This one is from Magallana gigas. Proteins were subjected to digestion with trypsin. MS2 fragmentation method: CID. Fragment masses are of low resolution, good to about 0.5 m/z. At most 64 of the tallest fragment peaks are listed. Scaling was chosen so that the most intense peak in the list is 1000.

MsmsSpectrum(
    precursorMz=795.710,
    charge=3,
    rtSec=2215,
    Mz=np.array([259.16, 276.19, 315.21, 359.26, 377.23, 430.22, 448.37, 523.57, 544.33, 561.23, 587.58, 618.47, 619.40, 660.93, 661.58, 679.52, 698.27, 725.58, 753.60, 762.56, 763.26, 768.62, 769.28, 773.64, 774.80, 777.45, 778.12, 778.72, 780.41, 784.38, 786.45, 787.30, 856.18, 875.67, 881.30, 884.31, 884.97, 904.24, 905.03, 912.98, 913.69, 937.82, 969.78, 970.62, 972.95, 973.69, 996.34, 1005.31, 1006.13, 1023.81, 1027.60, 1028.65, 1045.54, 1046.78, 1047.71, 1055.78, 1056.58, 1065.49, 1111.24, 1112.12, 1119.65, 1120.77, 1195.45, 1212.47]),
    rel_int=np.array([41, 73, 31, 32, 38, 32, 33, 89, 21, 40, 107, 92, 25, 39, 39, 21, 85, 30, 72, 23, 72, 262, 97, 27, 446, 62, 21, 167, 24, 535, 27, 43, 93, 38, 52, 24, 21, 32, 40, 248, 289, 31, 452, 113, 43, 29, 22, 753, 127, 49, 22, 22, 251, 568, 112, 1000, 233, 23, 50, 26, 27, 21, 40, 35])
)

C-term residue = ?
That is lysine (K).

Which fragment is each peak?
y6 = 618.47, y11 = 1045.54, y11(2+) = 523.57, y12(2+) +K = 587.58, y13(2+) +F = 660.93, y14(2+) +E = 725.58, y16(2+) +NM[+15.9949] = 856.18, y17(2+) +N = 912.98, y18(2+) +I = 969.78, y19(2+) +A = 1005.31, y20(2+) +T = 1055.78, y21(2+) +Q = 1119.65, b2 +M[+15.9949]Q = 276.19, b3 +T = 377.23, b4 +A = 448.37, b5 +I = 561.23, b9 = 1065.49, b10 +F = 1212.47, y20-18(2+) = 1046.78, y20-18(3+) = 698.27, b3-18 = 359.26, b4-18 = 430.22, b5-17 = 544.33, y6 iso1 = 619.40

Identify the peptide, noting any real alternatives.
M[+15.9949]QTAINNM[+15.9949]EFKPGGTDTGEAIK
Assignment confidence: firm, 99%

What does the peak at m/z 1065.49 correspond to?
m/z: 1065.49 | Ion: b9 | Description: the first 9 residues (MQTAINNME), charge 1+

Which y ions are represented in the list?
y6, y11, y12, y13, y14, y16, y17, y18, y19, y20 and y21.

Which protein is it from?
Collagen alpha-3(VI) chain (CGI_10025212, K1QT65), residues 517 to 538; the same sequence is also encoded elsewhere (other genes: 2).